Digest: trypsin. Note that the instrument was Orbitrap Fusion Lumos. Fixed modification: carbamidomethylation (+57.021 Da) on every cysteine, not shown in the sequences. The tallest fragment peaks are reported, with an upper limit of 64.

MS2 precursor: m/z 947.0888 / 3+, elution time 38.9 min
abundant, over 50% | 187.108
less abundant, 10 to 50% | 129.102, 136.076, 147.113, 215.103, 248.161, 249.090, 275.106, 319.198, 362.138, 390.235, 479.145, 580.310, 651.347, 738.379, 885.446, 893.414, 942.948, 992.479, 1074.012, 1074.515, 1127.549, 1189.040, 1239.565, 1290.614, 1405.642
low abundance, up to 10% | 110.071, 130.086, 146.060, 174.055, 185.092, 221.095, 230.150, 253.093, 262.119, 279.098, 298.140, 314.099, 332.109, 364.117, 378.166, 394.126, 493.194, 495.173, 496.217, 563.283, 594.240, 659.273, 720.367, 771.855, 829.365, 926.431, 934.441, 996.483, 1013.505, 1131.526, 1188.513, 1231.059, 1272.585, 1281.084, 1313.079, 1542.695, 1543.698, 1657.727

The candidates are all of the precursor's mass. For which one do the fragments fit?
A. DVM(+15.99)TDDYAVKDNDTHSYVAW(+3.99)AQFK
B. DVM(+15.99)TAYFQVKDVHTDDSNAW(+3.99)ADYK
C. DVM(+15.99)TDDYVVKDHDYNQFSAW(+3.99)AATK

C. Matched fragment ions of the b and y series: 9 for A, 7 for B and 26 for C.

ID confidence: 90%
Assignments:
| m/z | ion |
|---|---|
| 110.071 | imm H |
| 129.102 | y1-H2O |
| 130.086 | y1-NH3 |
| 136.076 | imm Y |
| 147.113 | y1 |
| 187.108 | a2 |
| 215.103 | b2 |
| 221.095 | int(M(+15.99)T-CO) |
| 230.150 | y2-H2O |
| 248.161 | y2 |
| 249.090 | int(M(+15.99)T) |
| 253.093 | int(DH) |
| 262.119 | int(AW(+3.99)) |
| 279.098 | int(DY) |
| 298.140 | b3-CH4SO |
| 314.099 | int(TDD-H2O) |
| 319.198 | y3 |
| 332.109 | int(TDD) |
| 362.138 | b3 |
| 364.117 | int(M(+15.99)TD) |
| 378.166 | int(DYV) |
| 390.235 | y4 |
| 394.126 | int(DDY) |
| 479.145 | int(M(+15.99)TDD) |
| 493.194 | int(DDYV) |
| 495.173 | int(TDDY) |
| 496.217 | int(KDHD) |
| 563.283 | y5-NH3 |
| 580.310 | y5 |
| 651.347 | y6 |
| 720.367 | y7-H2O |
| 738.379 | y7 |
| 771.855 | y13++ |
| 829.365 | y14++ |
| 885.446 | y8 |
| 893.414 | y15++ |
| 934.441 | y16-NH3++ |
| 942.948 | y16++ |
| 992.479 | y17++ |
| 996.483 | y9-NH3 |
| 1013.505 | y9 |
| 1074.012 | y18++ |
| 1074.515 | y18++ M+1 |
| 1127.549 | y10 |
| 1131.526 | y19++ |
| 1189.040 | y20++ |
| 1231.059 | y21-NH3++ |
| 1239.565 | y21++ |
| 1281.084 | y22-CH4SO++ |
| 1290.614 | y11 |
| 1313.079 | y22++ |
| 1405.642 | y12 |
| 1542.695 | y13 |
| 1543.698 | y13 M+1 |
| 1657.727 | y14 |